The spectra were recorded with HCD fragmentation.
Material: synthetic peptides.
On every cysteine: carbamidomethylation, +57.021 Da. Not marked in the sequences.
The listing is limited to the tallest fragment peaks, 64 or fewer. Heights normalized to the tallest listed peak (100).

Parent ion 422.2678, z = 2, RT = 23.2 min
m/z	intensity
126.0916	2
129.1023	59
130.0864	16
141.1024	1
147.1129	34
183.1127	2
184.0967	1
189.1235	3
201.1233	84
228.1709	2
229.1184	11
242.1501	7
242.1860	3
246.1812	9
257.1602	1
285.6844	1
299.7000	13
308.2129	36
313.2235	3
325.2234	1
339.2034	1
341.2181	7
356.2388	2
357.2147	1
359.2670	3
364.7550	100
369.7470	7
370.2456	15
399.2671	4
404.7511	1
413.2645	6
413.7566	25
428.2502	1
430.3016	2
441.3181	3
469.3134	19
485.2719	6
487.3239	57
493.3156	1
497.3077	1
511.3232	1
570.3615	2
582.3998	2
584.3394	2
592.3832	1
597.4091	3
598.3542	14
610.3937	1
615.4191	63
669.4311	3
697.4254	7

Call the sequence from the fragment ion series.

Precursor: m/z 422.2678; charge: 2+; neutral mass: 842.521 Da.

y series, C-terminal end first, starting from the mass of water plus a proton (19.018):
y1 147.1129: +128.0951 = K
y2 246.1812: +99.0683 = V
y3 359.2670: +113.0858 = L/I
y4 430.3016: +71.0346 = A
y5 487.3239: +57.0223 = G
y6 615.4191: +128.0952 = K
Remaining mass between the last y ion and MH+: 228.11 = possibly D + L/I, or E + V, or M + P (order not shown)

From the N-terminus, the b series, with one proton (1.007) as its origin:
b2 229.1184: +228.1111 = possibly D + L/I, or E + V, or M + P (order not shown)
b3 357.2147: +128.0963 = K
b 485.2719: +128.0572 = possibly Q, or A + G (order not shown)
b 598.3542: +113.0823 = L/I
b 697.4254: +99.0712 = V
From the end of the b ladder to the whole peptide (MH+, less water): 128.09 = K

Result: {228.1111}KGALVK, incomplete where a mass is shown. I and L are not distinguished.

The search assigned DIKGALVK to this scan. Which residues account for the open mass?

The gap of 228.1111 is DI, calculated 228.111.
The peptide's calculated mass is 842.523 Da.

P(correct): 99%
Annotation: 364.7550 y7++, 201.1233 a2, 615.4191 y6, 129.1023 y1-H2O, 487.3239 y5, 308.2129 y6++, 147.1129 y1, 413.7566 precursor-NH3++, 130.0864 y1-NH3, 370.2456 int IKGA, 598.3542 b6, 299.7000 y6-NH3++, 229.1184 b2, 246.1812 y2, 341.2181 int GALV, 242.1501 int GAL, 697.4254 b7, 413.2645 precursor-H2O++, 485.2719 b5, 242.1860 int IK, 669.4311 a7, 359.2670 y3, 430.3016 y4, 570.3615 a6, 356.2388 y7-NH3++, 228.1709 y2-H2O, 339.2034 b3-H2O, 357.2147 b3, 257.1602 int KGA